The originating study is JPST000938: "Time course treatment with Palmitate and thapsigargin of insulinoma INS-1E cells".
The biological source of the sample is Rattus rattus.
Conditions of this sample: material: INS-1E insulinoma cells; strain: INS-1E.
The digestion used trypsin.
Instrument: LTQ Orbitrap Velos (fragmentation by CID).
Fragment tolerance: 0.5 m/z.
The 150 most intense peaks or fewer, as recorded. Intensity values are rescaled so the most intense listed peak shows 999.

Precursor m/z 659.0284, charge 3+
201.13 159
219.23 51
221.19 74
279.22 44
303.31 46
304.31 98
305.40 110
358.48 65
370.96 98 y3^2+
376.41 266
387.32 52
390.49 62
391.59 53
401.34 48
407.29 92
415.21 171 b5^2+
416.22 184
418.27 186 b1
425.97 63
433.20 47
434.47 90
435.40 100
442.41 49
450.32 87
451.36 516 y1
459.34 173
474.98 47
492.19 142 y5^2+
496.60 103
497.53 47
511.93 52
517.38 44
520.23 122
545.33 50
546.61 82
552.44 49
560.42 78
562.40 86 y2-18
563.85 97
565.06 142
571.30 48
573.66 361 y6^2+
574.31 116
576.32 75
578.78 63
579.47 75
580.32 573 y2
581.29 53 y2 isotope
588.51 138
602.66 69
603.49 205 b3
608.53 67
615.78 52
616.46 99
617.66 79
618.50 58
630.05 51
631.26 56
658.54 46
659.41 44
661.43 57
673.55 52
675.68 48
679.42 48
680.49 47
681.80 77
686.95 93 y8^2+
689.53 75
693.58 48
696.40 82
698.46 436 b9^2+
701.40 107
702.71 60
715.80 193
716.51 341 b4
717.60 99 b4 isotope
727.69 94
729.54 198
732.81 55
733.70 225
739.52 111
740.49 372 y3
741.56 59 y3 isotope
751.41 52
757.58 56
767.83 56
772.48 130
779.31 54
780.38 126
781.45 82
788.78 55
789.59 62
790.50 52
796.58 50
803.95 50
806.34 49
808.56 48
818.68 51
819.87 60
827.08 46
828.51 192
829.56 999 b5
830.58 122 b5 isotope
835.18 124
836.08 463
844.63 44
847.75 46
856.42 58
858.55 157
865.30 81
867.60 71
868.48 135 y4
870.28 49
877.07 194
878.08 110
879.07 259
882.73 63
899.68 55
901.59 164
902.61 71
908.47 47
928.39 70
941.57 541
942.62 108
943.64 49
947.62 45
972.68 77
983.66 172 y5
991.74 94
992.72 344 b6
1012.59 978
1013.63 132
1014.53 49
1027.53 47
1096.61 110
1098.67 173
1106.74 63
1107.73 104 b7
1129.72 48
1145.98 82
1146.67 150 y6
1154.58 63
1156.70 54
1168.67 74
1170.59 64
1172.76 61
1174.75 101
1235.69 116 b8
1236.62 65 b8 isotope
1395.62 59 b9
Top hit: [iTRAQ8plex]-LGQLIYDQC[Carbamidomethyl]EK[iTRAQ8plex]
Certainty: 0.99
Elemental formula: C73[13C]14H143N21[15N]2O26S
Theoretical neutral mass: 1974.0706 Da
Precursor mass error: -3.6 ppm
Explained intensity: 33%
Cleavages seen: 9 of 10
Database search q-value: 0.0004
From protein: Mixed lineage kinase domain-like protein (Mlkl, A6IZ87)
Protein positions: 10-20
Observed mass: 1974.063 Da